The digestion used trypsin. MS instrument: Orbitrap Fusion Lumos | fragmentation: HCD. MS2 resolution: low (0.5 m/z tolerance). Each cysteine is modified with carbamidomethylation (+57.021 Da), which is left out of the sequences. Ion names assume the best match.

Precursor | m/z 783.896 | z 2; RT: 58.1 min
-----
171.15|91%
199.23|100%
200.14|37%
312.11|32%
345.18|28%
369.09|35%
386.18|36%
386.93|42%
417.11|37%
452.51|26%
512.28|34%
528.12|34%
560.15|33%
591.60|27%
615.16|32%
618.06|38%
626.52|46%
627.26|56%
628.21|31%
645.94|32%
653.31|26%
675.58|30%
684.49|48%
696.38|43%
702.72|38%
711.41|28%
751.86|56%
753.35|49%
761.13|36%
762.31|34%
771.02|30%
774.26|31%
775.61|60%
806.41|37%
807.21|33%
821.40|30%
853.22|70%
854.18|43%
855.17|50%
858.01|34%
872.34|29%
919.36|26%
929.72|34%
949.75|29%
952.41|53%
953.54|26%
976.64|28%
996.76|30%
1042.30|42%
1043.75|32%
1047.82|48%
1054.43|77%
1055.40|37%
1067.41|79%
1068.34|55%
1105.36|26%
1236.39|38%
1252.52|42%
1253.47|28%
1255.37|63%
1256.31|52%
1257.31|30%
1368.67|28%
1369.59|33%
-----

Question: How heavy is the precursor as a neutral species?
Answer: 1565.777 Da, the result of (m/z minus 1.00728) times 2.

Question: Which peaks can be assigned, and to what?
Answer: y5 (711.41), y7 +AA (853.22), y8 +V (952.41), y9 +D (1067.41), y11 +GM (1255.37), y12 +I (1368.67), b2 +VV (199.23), b3 +I (312.11), b4 +G (369.09), b6 +MD (615.16), a2 (171.15), y7 iso1 (854.18), y8 iso1 (953.54), y9 iso1 (1068.34), y11 iso1 (1256.31)

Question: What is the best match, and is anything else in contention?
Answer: VVIGMDVAASEFYR[+10.0083]
How sure: 0.99
Alternatives: nothing close